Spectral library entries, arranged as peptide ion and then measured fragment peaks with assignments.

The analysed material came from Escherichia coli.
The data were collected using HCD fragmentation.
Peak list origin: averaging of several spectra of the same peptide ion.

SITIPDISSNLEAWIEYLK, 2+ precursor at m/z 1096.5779
(169.134, 7.1)
(173.129, 29.5) "a2"
(183.150, 8.7) "internal-IP-CO"
(187.145, 13.3)
(197.129, 8.2)
(201.124, 40.8) "b2"
(211.145, 10.4) "internal-IP"
(213.088, 22.0) "internal-PD"
(217.135, 7.1)
(227.103, 10.5)
(229.119, 9.0) "internal-DI"
(229.156, 10.9)
(244.130, 11.8)
(284.161, 100.0) "b3-H2O"
(302.172, 69.9) "b3"
(344.184, 26.2)
(369.253, 7.3)
(397.249, 26.6) "b4-H2O"
(552.307, 10.1) "y4"
(583.326, 9.6)
(588.304, 10.2)
(665.393, 9.0) "y5"
(682.360, 7.6)
(851.470, 12.4) "y6"
(852.479, 15.3)
(889.458, 14.1) "y15²⁺"
(922.508, 15.3) "y7"
(926.496, 8.7)
(927.462, 9.7)
(1051.549, 14.6) "y8"
(1113.527, 7.0)
(1141.586, 7.0)
(1164.630, 7.5) "y9"
(1240.648, 7.5)
(1278.677, 7.4) "y10"
(1365.710, 10.8) "y11"
(1452.743, 24.3) "y12"
(1565.822, 9.4) "y13"
(1777.928, 75.9)
(1778.905, 87.1)
Confidence: 99%

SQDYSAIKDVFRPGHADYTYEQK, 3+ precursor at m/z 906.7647
(216.098, 77.0) "b2"
(240.134, 13.2)
(257.161, 30.5) "y2-H2O"
(258.145, 49.7) "y2-NH3"
(275.171, 41.5) "y2"
(276.134, 14.1)
(314.098, 21.1) "b3-NH3"
(331.125, 100.0) "b3"
(386.204, 19.7) "y3-H2O"
(404.214, 13.1) "y3"
(432.245, 16.8)
(466.194, 16.6) "a4"
(494.188, 12.7) "b4"
(567.278, 15.2) "y4"
(634.244, 13.6) "b6-H2O"
(652.254, 15.0) "b6"
(790.893, 16.1)
(791.389, 17.3)
(796.727, 20.6) "y20³⁺"
(831.387, 31.9) "y6"
(835.068, 16.8) "y21³⁺"
(855.916, 25.6) "y14²⁺"
(889.416, 13.7)
(901.094, 34.2) "precursor-NH3³⁺"
(913.429, 36.6) "y15²⁺"
(944.453, 20.6) "b17²⁺"
(977.477, 61.5) "y16²⁺"
(1008.463, 17.0) "b9"
(1034.021, 36.6) "y17²⁺"
(1069.538, 37.0) "y18²⁺"
(1113.054, 60.8) "y19²⁺"
(1158.041, 12.8) "b20²⁺"
(1194.588, 27.5) "y20²⁺"
(1222.568, 38.5) "b21²⁺"
(1243.592, 16.1) "y21-NH3²⁺"
(1252.108, 58.2) "y21²⁺"
(1286.603, 14.9) "b22²⁺"
(1308.588, 23.7) "y11"
(1337.626, 14.9)
(1359.762, 13.0)
Confidence: 99%

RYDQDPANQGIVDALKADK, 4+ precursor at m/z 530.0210
(147.113, 11.3) "y1"
(167.082, 16.6)
(173.128, 42.1)
(175.119, 20.0)
(184.108, 11.2)
(187.144, 20.0)
(201.123, 17.9)
(214.101, 12.3)
(215.139, 11.9)
(232.112, 9.4)
(242.096, 11.3)
(333.177, 9.9) "y3"
(359.241, 11.2)
(372.122, 14.8)
(420.240, 21.5)
(430.248, 9.7) "y8²⁺"
(435.199, 22.7) "b3"
(452.226, 11.2)
(456.293, 45.4)
(474.267, 16.3)
(520.781, 60.9)
(528.304, 16.2)
(557.341, 42.5)
(563.256, 19.5) "b4"
(584.843, 13.8)
(586.254, 9.4)
(635.368, 44.1)
(645.397, 11.2) "y6"
(651.343, 18.3)
(658.391, 20.4)
(670.425, 25.3)
(678.283, 100.0) "b5"
(729.426, 30.1)
(760.420, 26.4) "y7"
(799.468, 40.9)
(840.463, 11.3)
(846.368, 13.3) "b7"
(857.484, 30.7)
(859.487, 33.7) "y8"
(1029.592, 12.9) "y10"
Confidence: 99%